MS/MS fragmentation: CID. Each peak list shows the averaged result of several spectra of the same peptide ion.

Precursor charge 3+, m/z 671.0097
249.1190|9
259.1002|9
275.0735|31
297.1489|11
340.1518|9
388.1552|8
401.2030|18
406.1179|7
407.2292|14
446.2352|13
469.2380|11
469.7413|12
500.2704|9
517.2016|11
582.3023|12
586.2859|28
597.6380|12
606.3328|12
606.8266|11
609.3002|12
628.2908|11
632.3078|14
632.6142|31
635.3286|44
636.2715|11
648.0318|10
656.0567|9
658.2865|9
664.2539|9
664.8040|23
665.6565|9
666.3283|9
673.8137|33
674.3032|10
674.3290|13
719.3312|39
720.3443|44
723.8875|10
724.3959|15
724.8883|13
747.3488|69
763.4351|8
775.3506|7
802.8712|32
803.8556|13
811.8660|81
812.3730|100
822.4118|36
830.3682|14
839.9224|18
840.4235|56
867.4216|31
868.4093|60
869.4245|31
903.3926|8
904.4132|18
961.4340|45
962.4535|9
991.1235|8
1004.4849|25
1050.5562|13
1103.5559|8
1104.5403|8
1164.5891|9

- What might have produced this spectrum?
  GIHVQAFSPLGGQSWAAER, probability 99%

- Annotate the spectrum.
  840.4235	b8
961.4340	y9
719.3312	y6
822.4118	b8-H2O
802.8712	y15²⁺
586.2859	y11²⁺
904.4132	y8
407.2292	b4
632.3078	y5
830.3682	y7-NH3
446.2352	y4
1050.5562	b10
606.3328	b6
469.7413	b9²⁺ iso1
469.2380	b9²⁺
962.4535	y9 iso1
1164.5891	b12

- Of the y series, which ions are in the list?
  y4, y5, y6, y8, y9, y11 and y15.

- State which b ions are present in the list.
  b4, b6, b8, b9, b10 and b12.